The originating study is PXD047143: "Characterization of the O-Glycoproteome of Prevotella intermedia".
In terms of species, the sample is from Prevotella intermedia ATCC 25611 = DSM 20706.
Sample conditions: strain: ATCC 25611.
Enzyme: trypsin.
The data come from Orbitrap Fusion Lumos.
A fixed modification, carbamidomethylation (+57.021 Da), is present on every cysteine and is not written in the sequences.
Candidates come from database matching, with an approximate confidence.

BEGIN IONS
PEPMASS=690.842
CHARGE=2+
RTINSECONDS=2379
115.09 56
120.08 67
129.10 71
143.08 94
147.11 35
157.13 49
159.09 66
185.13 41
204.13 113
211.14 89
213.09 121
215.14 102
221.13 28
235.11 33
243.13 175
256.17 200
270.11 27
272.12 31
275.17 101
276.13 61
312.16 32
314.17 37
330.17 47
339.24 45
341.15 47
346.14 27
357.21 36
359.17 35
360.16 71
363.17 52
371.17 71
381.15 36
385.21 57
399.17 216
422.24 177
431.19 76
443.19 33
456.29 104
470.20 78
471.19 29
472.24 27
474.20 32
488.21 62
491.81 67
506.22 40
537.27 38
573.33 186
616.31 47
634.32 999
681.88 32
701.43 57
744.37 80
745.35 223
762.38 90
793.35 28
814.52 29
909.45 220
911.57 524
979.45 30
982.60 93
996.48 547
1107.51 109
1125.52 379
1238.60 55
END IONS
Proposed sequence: AAIESFQPDFAGK - 99%
Modifications: none
Bond coverage: 11 of 12
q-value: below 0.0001
Protein match: Thiamine-monophosphate kinase (thiL, A0A2M8MAN1)
Protein positions: 215-227
Stretches of unproven order: none
Assignments: 115.09 is a2, 120.08 is immonium F, 129.10 is y1-H2O, 143.08 is b2, 147.11 is y1, 157.13 is AI-CO internal, 185.13 is AI internal, 204.13 is y2, 213.09 is PD internal, 215.14 is IE-CO internal, 235.11 is SF internal, 243.13 is IE internal, 256.17 is b3, 275.17 is y3, 276.13 is FQ internal, 312.16 is IES-H2O internal, 314.17 is AIE internal, 330.17 is IES internal, 341.15 is QPD internal, 357.21 is a4, 360.16 is PDF internal, 363.17 is SFQ internal, 385.21 is b4, 422.24 is y4, 431.19 is PDFA internal, 472.24 is b5, 488.21 is FQPD internal, 537.27 is y5, 616.31 is y6-H2O, 634.32 is y6, 744.37 is y7-H2O, 745.35 is y7-NH3, 762.38 is y7, 909.45 is y8, 979.45 is y9-NH3, 996.48 is y9, 1107.51 is y10-H2O, 1125.52 is y10, 1238.60 is y11